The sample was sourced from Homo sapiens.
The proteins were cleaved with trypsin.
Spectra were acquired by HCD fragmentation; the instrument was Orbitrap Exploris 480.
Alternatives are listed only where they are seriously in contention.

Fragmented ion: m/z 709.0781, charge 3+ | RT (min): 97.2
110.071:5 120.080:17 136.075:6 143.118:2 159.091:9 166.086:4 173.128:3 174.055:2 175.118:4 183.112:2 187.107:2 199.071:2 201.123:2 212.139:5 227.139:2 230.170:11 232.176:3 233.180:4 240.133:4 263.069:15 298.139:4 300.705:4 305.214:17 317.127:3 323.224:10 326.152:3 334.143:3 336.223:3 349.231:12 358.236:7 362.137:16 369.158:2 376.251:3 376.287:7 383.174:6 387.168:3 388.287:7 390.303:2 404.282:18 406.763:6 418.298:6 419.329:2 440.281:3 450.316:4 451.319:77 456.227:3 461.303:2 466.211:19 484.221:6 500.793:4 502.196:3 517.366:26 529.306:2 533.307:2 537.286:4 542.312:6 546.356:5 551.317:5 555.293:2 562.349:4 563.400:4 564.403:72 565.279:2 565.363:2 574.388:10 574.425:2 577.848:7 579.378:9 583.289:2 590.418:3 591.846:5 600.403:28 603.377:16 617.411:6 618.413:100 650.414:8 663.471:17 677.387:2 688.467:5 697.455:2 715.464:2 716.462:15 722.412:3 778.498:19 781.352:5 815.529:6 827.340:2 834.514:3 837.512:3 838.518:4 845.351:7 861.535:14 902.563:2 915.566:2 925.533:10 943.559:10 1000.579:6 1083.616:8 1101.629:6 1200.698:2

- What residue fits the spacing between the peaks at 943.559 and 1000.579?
  Taking the difference yields 57.020, in agreement with glycine (G), residue mass 57.021.

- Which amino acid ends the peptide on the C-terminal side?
  Lysine (K).

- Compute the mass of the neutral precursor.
  Result 2124.212 Da; calc: (m/z − 1.00728) × 3.

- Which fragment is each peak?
  173.128 int. TV-CO
183.112 int. TV-H2O
201.123 int. TV
263.069 int. M[Oxidation]D
305.214 whole tag
326.152 int. PPM
362.137 int. VM[Oxidation]D
376.287 a1
383.174 int. PPMG
387.168 int. PMGT
404.282 b1
451.319 y1
484.221 int. PPMGT
517.366 b2
564.403 y2
583.289 int. PPMGTV
590.418 a3
600.403 b3-H2O
618.413 b3
663.471 y3
697.455 b4-H2O
715.464 b4
778.498 y4
861.535 y5-CH4SO
915.566 a6
925.533 y5
943.559 b6
1000.579 b7
1083.616 b8-H2O
1101.629 b8
1200.698 b9

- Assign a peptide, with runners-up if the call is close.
  [TMTpro]-VLTPPMGTVM[Oxidation]DVLK[TMTpro] (prob. 0.99)

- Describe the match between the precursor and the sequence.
  The calculated value is m/z 709.0801, and the resulting error is -2.8 ppm.